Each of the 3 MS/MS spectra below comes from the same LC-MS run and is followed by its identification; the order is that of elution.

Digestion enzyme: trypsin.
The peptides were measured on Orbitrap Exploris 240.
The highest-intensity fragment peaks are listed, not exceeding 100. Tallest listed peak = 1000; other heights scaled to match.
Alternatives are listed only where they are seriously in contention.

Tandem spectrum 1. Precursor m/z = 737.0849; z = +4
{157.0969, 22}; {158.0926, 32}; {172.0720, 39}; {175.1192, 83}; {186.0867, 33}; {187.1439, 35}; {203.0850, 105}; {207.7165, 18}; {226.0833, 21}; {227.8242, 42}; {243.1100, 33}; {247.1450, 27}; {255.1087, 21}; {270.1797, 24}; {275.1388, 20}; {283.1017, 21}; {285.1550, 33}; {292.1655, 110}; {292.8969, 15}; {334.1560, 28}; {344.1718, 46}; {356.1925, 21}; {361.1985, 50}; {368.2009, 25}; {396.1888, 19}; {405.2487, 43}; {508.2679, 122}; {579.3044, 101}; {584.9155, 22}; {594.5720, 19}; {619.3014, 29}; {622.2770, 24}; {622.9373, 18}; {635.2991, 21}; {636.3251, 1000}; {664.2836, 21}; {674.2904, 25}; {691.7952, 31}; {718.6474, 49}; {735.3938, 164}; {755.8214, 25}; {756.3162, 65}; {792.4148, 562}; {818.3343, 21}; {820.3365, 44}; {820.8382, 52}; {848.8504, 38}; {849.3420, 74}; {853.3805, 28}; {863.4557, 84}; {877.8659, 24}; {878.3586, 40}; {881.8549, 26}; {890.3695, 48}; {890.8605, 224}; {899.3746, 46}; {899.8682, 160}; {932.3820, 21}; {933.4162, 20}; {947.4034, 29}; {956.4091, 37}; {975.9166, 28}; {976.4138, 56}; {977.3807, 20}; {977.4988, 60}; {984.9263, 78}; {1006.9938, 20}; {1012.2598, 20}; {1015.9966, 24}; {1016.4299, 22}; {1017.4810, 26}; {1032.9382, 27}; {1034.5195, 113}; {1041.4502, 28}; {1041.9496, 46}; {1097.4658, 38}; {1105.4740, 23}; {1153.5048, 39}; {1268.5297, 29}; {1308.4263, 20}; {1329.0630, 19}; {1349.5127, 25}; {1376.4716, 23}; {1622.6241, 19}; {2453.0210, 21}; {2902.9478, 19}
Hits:
#1 YKLDDMSYHN[Deamidated]NEEGTLGNAGVGAFWR 0.85
#2 YKLDDMSYHNN[Deamidated]EEGTLGNAGVGAFWR 0.10
Too few site-determining ions to place the modification firmly.
Elemental formula: C129H185N35O43S; Bonds covered: 22 of 25; Residues whose order the peaks leave open: Y1-K2, M6-S7
Fragment assignments, assuming the first: GV internal at 157.0969 | y1-NH3 at 158.0926 | GN internal at 172.0720 | y1 at 175.1192 | NA internal at 186.0867 | GNA internal at 243.1100 | b2-NH3 at 275.1388 | LGN internal at 285.1550 | b2 at 292.1655 | FW internal at 334.1560 | y2-NH3 at 344.1718 | LGNA internal at 356.1925 | y2 at 361.1985 | y6++ at 368.2009 | b3 at 405.2487 | y3 at 508.2679 | y4 at 579.3044 | y5-NH3 at 619.3014 | b5 at 635.2991 | y5 at 636.3251 | b11++ at 691.7952 | b19+++ at 718.6474 | y6 at 735.3938 | b12++ at 756.3162 | y7 at 792.4148 | b13++ at 820.8382 | b14++ at 849.3420 | b7 at 853.3805 | y8 at 863.4557 | b15-H2O++ at 890.8605 | b15++ at 899.8682 | b16-H2O++ at 947.4034 | b16++ at 956.4091 | b17-H2O++ at 975.9166 | b17-NH3++ at 976.4138 | y9 at 977.4988 | b17++ at 984.9263 | b8 at 1016.4299 | y10-NH3 at 1017.4810 | b18-H2O++ at 1032.9382 | y10 at 1034.5195 | b18++ at 1041.9496 | b20-NH3++ at 1097.4658 | b9 at 1153.5048 | b10 at 1268.5297 | b13-H2O at 1622.6241

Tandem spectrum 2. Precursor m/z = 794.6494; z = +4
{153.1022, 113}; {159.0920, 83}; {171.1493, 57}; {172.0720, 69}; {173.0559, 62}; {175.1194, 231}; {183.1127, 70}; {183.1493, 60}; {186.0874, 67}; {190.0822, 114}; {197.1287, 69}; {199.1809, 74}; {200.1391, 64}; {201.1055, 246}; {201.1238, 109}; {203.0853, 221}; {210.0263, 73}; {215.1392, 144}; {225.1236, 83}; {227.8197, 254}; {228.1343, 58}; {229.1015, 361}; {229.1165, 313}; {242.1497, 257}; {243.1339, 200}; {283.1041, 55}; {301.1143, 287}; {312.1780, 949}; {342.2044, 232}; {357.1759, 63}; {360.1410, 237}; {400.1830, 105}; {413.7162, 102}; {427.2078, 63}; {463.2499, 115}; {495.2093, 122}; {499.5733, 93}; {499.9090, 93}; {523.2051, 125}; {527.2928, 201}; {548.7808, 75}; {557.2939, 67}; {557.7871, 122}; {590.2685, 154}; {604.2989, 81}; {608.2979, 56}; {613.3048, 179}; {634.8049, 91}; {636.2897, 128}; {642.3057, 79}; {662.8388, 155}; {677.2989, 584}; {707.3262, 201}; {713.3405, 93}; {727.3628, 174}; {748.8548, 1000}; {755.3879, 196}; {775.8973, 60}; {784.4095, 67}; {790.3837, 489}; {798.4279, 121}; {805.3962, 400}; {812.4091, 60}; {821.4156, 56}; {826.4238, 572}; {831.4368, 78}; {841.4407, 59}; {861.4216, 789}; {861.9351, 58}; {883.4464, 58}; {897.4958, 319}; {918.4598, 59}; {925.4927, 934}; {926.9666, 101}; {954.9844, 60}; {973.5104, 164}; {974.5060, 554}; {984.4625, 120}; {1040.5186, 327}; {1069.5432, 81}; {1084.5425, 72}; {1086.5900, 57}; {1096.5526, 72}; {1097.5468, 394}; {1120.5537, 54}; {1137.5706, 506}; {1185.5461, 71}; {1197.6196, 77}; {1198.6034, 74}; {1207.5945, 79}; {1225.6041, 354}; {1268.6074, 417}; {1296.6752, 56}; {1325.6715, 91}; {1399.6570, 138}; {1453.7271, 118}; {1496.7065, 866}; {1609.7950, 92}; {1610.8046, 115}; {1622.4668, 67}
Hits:
#1 IQERPMAVN[Deamidated]GQVEILPMMYLALSYDHR 0.98
Elemental formula: C140H223N37O41S3; Bonds covered: 23 of 26; Residues whose order the peaks leave open: I1-Q2, E3-R4, P5-M6
Fragment assignments: N[Deamidated]G internal at 173.0559 | y1 at 175.1194 | LS-H2O internal at 183.1127 | GQ internal at 186.0874 | QV-CO internal at 200.1391 | PM-CO internal at 201.1055 | LS internal at 201.1238 | MA internal at 203.0853 | EI-CO internal at 215.1392 | b2-NH3 at 225.1236 | QV internal at 228.1343 | PM internal at 229.1015 | VE internal at 229.1165 | b2 at 242.1497 | EI internal at 243.1339 | N[Deamidated]GQ internal at 301.1143 | y2 at 312.1780 | VEI internal at 342.2044 | QVE internal at 357.1759 | PMM internal at 360.1410 | VN[Deamidated]GQ internal at 400.1830 | b7++ at 413.7162 | y3 at 427.2078 | b8++ at 463.2499 | y12+++ at 499.5733 | y12+++ isotope at 499.9090 | PMMY internal at 523.2051 | b4 at 527.2928 | y4 at 590.2685 | b11-H2O++ at 604.2989 | b11++ at 613.3048 | y10++ at 634.8049 | PMMYL internal at 636.2897 | b12++ at 662.8388 | y5 at 677.2989 | PMMYLA internal at 707.3262 | b13++ at 727.3628 | y12++ at 748.8548 | b6 at 755.3879 | y6 at 790.3837 | a7 at 798.4279 | y13++ at 805.3962 | b7 at 826.4238 | b15-H2O++ at 831.4368 | y7 at 861.4216 | y14++ at 861.9351 | a8 at 897.4958 | b8 at 925.4927 | y8 at 974.5060 | b9 at 1040.5186 | a10 at 1069.5432 | b10 at 1097.5468 | y9-NH3 at 1120.5537 | y9 at 1137.5706 | b11-H2O at 1207.5945 | b11 at 1225.6041 | y10 at 1268.6074 | y11 at 1399.6570 | y12 at 1496.7065 | y13 at 1609.7950 | y13 isotope at 1610.8046

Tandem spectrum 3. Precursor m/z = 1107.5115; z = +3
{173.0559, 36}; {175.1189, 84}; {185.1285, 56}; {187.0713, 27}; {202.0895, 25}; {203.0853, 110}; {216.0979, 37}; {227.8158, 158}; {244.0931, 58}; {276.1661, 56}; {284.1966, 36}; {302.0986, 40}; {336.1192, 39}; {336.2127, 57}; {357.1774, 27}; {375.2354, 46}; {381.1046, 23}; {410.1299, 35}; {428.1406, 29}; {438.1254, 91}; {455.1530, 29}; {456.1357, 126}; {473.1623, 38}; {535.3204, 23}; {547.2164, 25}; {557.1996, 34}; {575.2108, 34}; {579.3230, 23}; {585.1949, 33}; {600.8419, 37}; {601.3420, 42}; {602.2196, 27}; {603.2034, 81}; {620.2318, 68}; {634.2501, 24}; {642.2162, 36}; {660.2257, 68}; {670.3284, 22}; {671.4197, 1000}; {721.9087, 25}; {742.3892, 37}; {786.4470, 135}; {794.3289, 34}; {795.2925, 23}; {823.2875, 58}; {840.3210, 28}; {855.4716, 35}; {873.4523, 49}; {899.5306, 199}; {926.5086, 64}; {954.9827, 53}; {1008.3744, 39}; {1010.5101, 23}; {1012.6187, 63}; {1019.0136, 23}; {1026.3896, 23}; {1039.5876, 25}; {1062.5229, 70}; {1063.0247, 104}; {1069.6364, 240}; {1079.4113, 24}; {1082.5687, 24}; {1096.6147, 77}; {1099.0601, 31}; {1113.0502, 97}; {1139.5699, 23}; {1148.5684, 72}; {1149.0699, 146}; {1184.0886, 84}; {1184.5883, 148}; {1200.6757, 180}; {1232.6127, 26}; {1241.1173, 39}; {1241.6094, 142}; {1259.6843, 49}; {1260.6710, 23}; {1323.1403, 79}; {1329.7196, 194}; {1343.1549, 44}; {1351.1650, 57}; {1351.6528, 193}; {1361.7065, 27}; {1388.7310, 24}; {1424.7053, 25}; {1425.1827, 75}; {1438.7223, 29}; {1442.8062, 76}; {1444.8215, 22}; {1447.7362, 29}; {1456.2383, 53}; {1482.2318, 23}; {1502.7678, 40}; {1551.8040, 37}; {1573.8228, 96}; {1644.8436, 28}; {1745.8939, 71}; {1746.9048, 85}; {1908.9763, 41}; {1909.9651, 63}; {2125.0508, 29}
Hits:
#1 N[Deamidated]GEGNFGYNAATSQYGDMLEMGILDPAKVTR 0.95
Elemental formula: C142H218N38O50S2; Bonds covered: 23 of 30; Residues whose order the peaks leave open: N1-G2, G4-N5, G7-Y8, G16-M18, P26-K28
Fragment assignments: b2 at 173.0559 | y1 at 175.1189 | GE internal at 187.0713 | SQ internal at 216.0979 | GEG internal at 244.0931 | y2 at 276.1661 | GIL internal at 284.1966 | b3 at 302.0986 | YGD internal at 336.1192 | y6++ at 336.2127 | y3 at 375.2354 | b5-H2O at 455.1530 | b5-NH3 at 456.1357 | b5 at 473.1623 | y10++ at 535.3204 | y11++ at 600.8419 | y11++ isotope at 601.3420 | b6-H2O at 602.2196 | b6-NH3 at 603.2034 | b6 at 620.2318 | b7-NH3 at 660.2257 | y6 at 671.4197 | y13++ at 721.9087 | y7 at 786.4470 | b8-NH3 at 823.2875 | b8 at 840.3210 | y16++ at 873.4523 | y8 at 899.5306 | y17++ at 954.9827 | b10-NH3 at 1008.3744 | y9 at 1012.6187 | y18++ at 1019.0136 | y19++ at 1062.5229 | y19++ isotope at 1063.0247 | y10 at 1069.6364 | b11-NH3 at 1079.4113 | y20++ at 1113.0502 | y21-H2O++ at 1139.5699 | y21++ at 1148.5684 | y21++ isotope at 1149.0699 | y22++ at 1184.0886 | y22++ isotope at 1184.5883 | y11 at 1200.6757 | y23++ at 1241.1173 | y12 at 1329.7196 | y25++ at 1351.1650 | y13 at 1442.8062 | y16 at 1745.8939 | y16 isotope at 1746.9048